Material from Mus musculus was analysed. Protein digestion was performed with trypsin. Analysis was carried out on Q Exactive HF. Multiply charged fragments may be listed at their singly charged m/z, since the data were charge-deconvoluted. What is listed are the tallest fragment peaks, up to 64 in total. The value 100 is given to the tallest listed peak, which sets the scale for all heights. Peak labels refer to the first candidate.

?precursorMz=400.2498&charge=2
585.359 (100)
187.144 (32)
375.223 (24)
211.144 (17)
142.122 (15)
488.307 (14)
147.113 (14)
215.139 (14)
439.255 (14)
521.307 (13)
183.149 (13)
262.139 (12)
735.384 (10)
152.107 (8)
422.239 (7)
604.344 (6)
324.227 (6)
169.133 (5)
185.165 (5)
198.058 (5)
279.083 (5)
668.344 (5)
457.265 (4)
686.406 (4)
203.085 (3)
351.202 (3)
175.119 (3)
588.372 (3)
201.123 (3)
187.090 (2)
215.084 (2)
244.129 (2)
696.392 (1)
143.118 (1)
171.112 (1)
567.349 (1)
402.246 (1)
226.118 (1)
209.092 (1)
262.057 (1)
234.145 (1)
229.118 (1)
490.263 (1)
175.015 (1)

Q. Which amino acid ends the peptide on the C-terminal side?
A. Lysine (K).

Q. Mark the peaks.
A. y1 147.113, int(PL-CO) 183.149, a2 187.144, int(LD-CO) 201.123, int(PL) 211.144, b2 215.139, int(LD) 229.118, y2-H2O 244.129, y2 262.139, int(PLL) 324.227, y3 375.223, int(PLLD) 439.255, y4 488.307, y5-H2O 567.349, y5 585.359, y6 686.406

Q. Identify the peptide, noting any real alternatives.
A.
1. LTPLLDK (very strong, 99%)

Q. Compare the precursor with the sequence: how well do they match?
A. The calculated m/z comes out at 400.2498, for an error of -0.1 ppm.

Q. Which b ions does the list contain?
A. b2.

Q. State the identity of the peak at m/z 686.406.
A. m/z 686.406 = y6; the last 6 residues (TPLLDK), charge 1+.